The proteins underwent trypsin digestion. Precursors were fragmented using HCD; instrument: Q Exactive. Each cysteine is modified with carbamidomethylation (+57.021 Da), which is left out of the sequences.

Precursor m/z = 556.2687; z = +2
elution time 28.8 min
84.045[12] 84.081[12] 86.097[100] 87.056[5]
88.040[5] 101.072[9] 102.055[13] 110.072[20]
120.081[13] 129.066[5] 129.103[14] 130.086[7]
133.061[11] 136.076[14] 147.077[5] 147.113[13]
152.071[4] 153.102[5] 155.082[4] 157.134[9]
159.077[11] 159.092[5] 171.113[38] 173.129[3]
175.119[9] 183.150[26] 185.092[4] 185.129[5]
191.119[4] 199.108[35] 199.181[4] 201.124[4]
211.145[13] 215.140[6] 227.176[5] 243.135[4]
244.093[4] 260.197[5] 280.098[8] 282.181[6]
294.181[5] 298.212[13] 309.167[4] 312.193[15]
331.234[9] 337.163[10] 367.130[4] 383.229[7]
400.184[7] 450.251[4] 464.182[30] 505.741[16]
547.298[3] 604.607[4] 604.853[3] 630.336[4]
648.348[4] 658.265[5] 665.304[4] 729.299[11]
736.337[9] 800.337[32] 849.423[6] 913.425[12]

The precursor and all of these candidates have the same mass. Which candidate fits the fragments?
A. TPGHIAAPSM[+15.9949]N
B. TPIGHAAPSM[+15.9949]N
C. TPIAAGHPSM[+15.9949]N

C fits best. b and y ions matched in the spectrum: 8 for A, 10 for B and 13 for C.

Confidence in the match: 0.99
Annotated peaks: {"imm. L/I": 86.097, "imm. N": 87.056, "internal AG-CO": 101.072, "imm. H": 110.072, "internal AG": 129.066, "y1+": 133.061, "internal IA-CO": 157.134, "a2+": 171.113, "internal PI-CO": 183.150, "internal PS": 185.092, "internal IA": 185.129, "b2+": 199.108, "internal PI": 211.145, "y2+": 280.098, "internal PIA": 282.181, "b3-H2O+": 294.181, "b3+": 312.193, "internal AAGH": 337.163, "y3+": 367.130, "b4+": 383.229, "y4-CH4SO+": 400.184, "y4+": 464.182, "y10++": 505.741, "internal PIAAGH": 547.298, "b7-H2O+": 630.336, "b7+": 648.348, "y6+": 658.265, "y7-CH4SO+": 665.304, "y7+": 729.299, "y8-CH4SO+": 736.337, "y8+": 800.337, "y9-CH4SO+": 849.423, "y9+": 913.425}